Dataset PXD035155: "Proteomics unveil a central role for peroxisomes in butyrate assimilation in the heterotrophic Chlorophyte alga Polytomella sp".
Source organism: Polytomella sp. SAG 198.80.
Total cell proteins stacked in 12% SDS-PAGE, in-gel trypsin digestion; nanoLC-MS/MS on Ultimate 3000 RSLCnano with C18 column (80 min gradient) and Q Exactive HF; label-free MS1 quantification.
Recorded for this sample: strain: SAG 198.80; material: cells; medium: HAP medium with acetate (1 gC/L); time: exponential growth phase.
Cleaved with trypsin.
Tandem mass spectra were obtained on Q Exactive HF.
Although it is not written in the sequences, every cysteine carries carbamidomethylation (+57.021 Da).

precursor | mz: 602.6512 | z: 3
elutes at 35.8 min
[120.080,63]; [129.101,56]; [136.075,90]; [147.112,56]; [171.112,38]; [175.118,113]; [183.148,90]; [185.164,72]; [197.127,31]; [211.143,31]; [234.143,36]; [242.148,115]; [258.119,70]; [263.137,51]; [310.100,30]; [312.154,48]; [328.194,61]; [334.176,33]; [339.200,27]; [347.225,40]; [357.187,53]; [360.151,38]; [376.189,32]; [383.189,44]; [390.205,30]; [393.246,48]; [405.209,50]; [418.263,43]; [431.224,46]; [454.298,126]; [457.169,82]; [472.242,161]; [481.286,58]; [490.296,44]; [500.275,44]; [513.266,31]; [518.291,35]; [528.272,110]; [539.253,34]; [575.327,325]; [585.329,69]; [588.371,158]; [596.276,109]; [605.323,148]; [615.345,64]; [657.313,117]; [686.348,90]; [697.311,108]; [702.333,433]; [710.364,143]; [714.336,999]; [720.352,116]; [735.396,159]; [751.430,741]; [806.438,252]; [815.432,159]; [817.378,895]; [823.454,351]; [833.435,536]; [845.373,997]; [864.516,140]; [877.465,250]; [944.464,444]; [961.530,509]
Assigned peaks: 147.112 [y1 +K], 234.143 [y2 +S], 347.225 [y3 +L], 418.263 [y4 +A], 588.371 [y6 +GL], 751.430 [y7 +Y], 864.516 [y8 +I], 481.286 [y9^2 +P], 575.327 [y11^2 +GM], 528.272 [b4], 657.313 [b5 +E], 714.336 [b6 +G], 845.373 [b7 +M], 129.101 [y1-18], 697.311 [b6-17], 817.378 [a7], 242.148 [int. GLA], 334.176 [int. IYG], 405.209 [int. YGLA], 431.224 [int. PIYG], 615.345 [int. PIYGLA], 136.075 [immonium Y]
Proposed peptides:
1. RIEEEGMPIYGLALSK (confidence 99%)
Chemical formula: C80H132N20O25S | Monoisotopic mass: 1804.9393 Da | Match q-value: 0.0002 | From protein: Uncharacterized protein (PPAR00522_LOCUS21770, A0A7S0VLS2) | Measured neutral mass: 1804.932 Da | Order not shown by the fragments: R1-E4, G11-L12